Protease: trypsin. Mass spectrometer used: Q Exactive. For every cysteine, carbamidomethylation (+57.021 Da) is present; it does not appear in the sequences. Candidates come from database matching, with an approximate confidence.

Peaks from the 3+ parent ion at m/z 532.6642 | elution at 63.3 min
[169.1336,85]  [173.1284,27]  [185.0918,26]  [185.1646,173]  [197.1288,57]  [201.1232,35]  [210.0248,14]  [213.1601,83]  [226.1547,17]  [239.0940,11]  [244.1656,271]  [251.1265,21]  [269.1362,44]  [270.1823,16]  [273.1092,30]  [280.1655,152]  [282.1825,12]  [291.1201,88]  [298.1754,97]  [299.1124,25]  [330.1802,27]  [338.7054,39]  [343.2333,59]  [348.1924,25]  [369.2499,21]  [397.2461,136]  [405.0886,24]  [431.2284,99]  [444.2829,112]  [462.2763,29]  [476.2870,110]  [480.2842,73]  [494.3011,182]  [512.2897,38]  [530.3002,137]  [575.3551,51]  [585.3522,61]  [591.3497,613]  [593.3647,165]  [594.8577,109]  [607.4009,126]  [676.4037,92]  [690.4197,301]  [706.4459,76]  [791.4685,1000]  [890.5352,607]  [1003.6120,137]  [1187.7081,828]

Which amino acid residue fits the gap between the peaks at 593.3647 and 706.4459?
The interval measures 113.0812 and matches leucine or isoleucine (L/I), residue mass 113.0841.

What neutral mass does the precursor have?
Evaluating 3 × (m/z − 1.00728) gives 1594.971 Da.

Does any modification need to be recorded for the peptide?
None to report.

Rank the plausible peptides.
LVPVPSIVTVFTVPK
How sure: 0.99

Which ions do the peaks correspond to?
internal VP-CO = 169.1336 | internal SI-CO = 173.1284 | internal PS = 185.0918 | a2 = 185.1646 | internal VP = 197.1288 | internal SI = 201.1232 | b2 = 213.1601 | y2-H2O = 226.1547 | y2 = 244.1656 | internal PSI-H2O = 280.1655 | internal PSI = 298.1754 | internal TVF-H2O = 330.1802 | y3 = 343.2333 | internal TVF = 348.1924 | internal VPSI = 397.2461 | y4 = 444.2829 | internal PVPSI = 494.3011 | b6-H2O = 575.3551 | y11-H2O++ = 585.3522 | y5 = 591.3497 | b6 = 593.3647 | y6 = 690.4197 | b7 = 706.4459 | y7 = 791.4685 | y8 = 890.5352 | y9 = 1003.6120 | y11 = 1187.7081

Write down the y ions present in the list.
y2, y3, y4, y5, y6, y7, y8, y9 and y11.

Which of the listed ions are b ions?
b2, b6 and b7.

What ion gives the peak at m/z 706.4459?
Identity of m/z 706.4459: b7 - the first 7 residues (LVPVPSI), charge 1+.